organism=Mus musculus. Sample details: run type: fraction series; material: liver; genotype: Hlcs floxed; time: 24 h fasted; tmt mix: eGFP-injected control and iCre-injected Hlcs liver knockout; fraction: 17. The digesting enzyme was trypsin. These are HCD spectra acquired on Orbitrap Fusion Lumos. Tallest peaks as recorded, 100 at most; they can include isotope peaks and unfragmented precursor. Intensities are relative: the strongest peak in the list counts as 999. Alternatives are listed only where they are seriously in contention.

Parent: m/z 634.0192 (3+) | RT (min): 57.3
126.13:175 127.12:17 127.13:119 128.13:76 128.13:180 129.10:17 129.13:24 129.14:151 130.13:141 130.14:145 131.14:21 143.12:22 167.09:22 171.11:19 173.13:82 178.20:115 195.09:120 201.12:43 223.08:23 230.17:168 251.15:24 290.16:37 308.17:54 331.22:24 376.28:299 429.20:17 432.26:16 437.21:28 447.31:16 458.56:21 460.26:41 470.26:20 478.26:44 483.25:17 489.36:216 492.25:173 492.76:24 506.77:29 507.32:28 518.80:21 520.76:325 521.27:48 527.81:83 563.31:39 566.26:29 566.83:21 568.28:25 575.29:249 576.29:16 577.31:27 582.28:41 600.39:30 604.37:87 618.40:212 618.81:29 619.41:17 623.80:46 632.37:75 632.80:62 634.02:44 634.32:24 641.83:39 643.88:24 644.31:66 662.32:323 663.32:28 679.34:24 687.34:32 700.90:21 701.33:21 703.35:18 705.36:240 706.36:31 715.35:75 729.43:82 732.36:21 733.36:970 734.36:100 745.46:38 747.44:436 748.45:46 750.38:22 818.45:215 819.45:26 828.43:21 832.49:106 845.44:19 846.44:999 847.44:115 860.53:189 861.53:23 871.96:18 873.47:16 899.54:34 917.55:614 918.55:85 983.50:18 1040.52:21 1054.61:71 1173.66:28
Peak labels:
- 126.13: tag reporter
- 127.12: tag reporter
- 127.13: tag reporter
- 128.13: tag reporter
- 128.13: tag reporter
- 129.13: tag reporter
- 129.14: tag reporter
- 130.13: tag reporter
- 130.14: tag reporter
- 131.14: tag reporter
- 143.12: GI-28 internal
- 167.09: HG-28 internal
- 171.11: GI internal
- 195.09: HG internal
- 230.17: whole tag
- 251.15: LH internal
- 308.17: LHG internal
- 331.22: b1
- 376.28: y1
- 429.20: GIEE internal
- 437.21: HGIE internal
- 460.26: b2
- 483.25: b7-18^2
- 489.36: y2
- 492.25: b7^2
- 492.76: b7^2 iso1
- 518.80: y7-18^2
- 520.76: b8^2
- 521.27: b8^2 iso1
- 527.81: y7^2
- 575.29: b3
- 576.29: b3 iso1
- 577.31: b9^2
- 600.39: y3-18
- 618.40: y3
- 619.41: y3 iso1
- 634.02: precursor^3
- 634.32: a4
- 641.83: b10^2
- 644.31: b4-18
- 662.32: b4
- 663.32: b4 iso1
- 705.36: a5
- 715.35: b5-18
- 729.43: y4-18
- 733.36: b5
- 734.36: b5 iso1
- 747.44: y4
- 748.45: y4 iso1
- 818.45: a6
- 819.45: a6 iso1
- 828.43: b6-18
- 846.44: b6
- 847.44: b6 iso1
- 860.53: y5
- 861.53: y5 iso1
- 899.54: y6-18
- 917.55: y6
- 918.55: y6 iso1
- 983.50: b7
- 1040.52: b8
- 1054.61: y7
Sequence: (+229.16)-TEDSALHGIEELK(+229.16) (confidence 99%)
Calculated monoisotopic mass: 1899.0355 Da
Precursor mass error: +0.1 ppm
Intensity explained: 86%
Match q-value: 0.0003
Organism: Mus musculus
Measured neutral mass: 1899.036 Da
Order not shown by the fragments: none